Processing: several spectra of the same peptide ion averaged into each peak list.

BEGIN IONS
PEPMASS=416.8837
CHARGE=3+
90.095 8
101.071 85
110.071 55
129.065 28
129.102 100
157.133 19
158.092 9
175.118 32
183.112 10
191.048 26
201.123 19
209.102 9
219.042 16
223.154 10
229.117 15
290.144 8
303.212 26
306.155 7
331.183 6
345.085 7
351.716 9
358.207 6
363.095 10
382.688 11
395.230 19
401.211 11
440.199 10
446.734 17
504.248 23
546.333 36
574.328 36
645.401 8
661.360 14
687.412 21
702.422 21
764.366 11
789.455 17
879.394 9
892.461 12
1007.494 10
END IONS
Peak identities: 303.212 -> y2, 546.333 -> y4, 645.401 -> y5, 702.422 -> y6, 351.716 -> y6++, 789.455 -> y7, 395.230 -> y7++, 892.461 -> y8, 446.734 -> y8++, 1007.494 -> y9, 504.248 -> y9++, 129.065 -> b2, 129.102 -> y1-H2O, 401.211 -> y3-NH3, 101.071 -> a2, 363.095 -> internal DCSG
Top candidate: GALDCSGVKDRK
P(correct): 99%
Modified residues: none
Molecular formula: C50H89N17O18S
Monoisotopic mass: 1247.6292 Da
Share of listed intensity explained: 54%
Bonds covered: 8 of 11
Protein match: Small ribosomal subunit protein uS12 (rpsL, P0A7S3)
Taxon: Escherichia coli
Order not shown by the fragments: G1-A2, K9-D10, R11-K12

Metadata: organism=Escherichia coli. Spectra were acquired by HCD fragmentation.